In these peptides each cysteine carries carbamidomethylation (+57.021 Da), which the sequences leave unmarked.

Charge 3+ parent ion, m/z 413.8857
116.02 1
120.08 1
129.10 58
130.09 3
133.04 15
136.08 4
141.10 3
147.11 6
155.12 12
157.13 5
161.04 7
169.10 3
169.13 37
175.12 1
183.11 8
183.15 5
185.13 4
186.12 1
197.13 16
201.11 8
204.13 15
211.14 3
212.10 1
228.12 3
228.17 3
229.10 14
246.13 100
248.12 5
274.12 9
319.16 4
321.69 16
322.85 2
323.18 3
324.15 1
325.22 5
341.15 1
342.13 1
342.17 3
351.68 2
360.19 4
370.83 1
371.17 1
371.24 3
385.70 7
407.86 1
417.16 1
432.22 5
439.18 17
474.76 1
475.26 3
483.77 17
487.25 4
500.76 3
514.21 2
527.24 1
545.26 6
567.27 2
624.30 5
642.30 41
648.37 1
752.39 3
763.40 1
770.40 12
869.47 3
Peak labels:
246.13: a(2)
129.10: y(1)-H2O
642.30: y(6)
169.13: int PV-CO
439.18: int PPEN[Deamidated]
483.77: y(9)(2+)
197.13: int PV
204.13: y(2)
133.04: a(1)
770.40: y(7)
274.12: b(2)
385.70: y(7)(2+)
545.26: y(5)
147.11: y(1)
624.30: y(6)-H2O
325.22: int PVK
183.15: int LP-CO
319.16: y(3)
130.09: y(1)-NH3
228.17: int VK
869.47: y(8)
211.14: int LP
752.39: y(7)-H2O
322.85: y(9)(3+)
648.37: int PVKPPE
186.12: y(2)-H2O
474.76: y(9)-H2O(2+)
324.15: int PPE
342.13: int PEN[Deamidated]
527.24: y(5)-H2O
371.17: b(3)
Possible sequences:
1. CLPVKPPEN[Deamidated]GK, 99%
Calculated monoisotopic mass: 1238.6329 Da | Mass error: +1.9 ppm | Matched intensity: 75% | Backbone bonds with an ion: 8 of 10 | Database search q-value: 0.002 | Neutral mass: 1238.635 Da

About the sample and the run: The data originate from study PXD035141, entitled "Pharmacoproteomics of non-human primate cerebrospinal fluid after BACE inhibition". Sample: Macaca mulatta. Pharmacoproteomics of rhesus macaque cerebrospinal fluid after a single oral dose of the BACE inhibitor MBI-4 or vehicle, to find in vivo BACE1 substrates. CSF was sampled before dosing and at 12 and 24 h after dosing, with three animals per dose level. The sample: material: cerebrospinal fluid. The enzyme used for digestion was trypsin. How were the spectra acquired? On Q Exactive, using HCD.